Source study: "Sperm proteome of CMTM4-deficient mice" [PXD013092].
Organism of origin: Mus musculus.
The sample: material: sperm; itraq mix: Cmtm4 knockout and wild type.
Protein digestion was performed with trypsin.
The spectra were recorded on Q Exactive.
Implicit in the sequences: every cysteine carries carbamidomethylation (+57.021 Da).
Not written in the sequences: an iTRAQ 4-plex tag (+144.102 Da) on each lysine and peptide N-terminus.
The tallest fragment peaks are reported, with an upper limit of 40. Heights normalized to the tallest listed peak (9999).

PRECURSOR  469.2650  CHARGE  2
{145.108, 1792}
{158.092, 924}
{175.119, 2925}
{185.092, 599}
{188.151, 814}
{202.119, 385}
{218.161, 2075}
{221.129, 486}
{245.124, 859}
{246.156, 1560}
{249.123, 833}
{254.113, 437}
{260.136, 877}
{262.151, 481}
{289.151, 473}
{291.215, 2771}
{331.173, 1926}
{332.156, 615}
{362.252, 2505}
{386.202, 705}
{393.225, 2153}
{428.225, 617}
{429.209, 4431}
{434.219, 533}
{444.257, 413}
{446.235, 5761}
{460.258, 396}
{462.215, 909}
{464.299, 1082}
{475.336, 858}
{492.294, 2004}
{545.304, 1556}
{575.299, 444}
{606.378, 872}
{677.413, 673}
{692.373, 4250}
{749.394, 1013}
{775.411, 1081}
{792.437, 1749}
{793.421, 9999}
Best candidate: TFVPSSR - 99%
Modifications: only the fixed ones; Formula: C39[13C]3H68N11[15N]O12; Calculated monoisotopic mass: 936.5151 Da; Error: +0.4 ppm; Explained intensity: 56%; Backbone bonds with an ion: 5 of 6; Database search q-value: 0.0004; Observed mass: 936.515 Da; Residues the ladder does not order: P4-S5
Interpreted peaks:
{145.108, 1792} whole tag
{158.092, 924} y1-NH3
{175.119, 2925} y1
{185.092, 599} internal-PS
{188.151, 814} unassigned
{202.119, 385} unassigned
{218.161, 2075} a1
{221.129, 486} unassigned
{245.124, 859} y2-NH3
{246.156, 1560} b1
{249.123, 833} unassigned
{254.113, 437} unassigned
{260.136, 877} unassigned
{262.151, 481} y2
{289.151, 473} unassigned
{291.215, 2771} unassigned
{331.173, 1926} y3-H2O
{332.156, 615} y3-NH3
{362.252, 2505} unassigned
{386.202, 705} unassigned
{393.225, 2153} b2
{428.225, 617} y4-H2O
{429.209, 4431} y4-NH3
{434.219, 533} unassigned
{444.257, 413} unassigned
{446.235, 5761} y4
{460.258, 396} precursor-H2O++
{462.215, 909} unassigned
{464.299, 1082} a3
{475.336, 858} unassigned
{492.294, 2004} b3
{545.304, 1556} y5
{575.299, 444} unassigned
{606.378, 872} unassigned
{677.413, 673} unassigned
{692.373, 4250} y6
{749.394, 1013} unassigned
{775.411, 1081} unassigned
{792.437, 1749} unassigned
{793.421, 9999} unassigned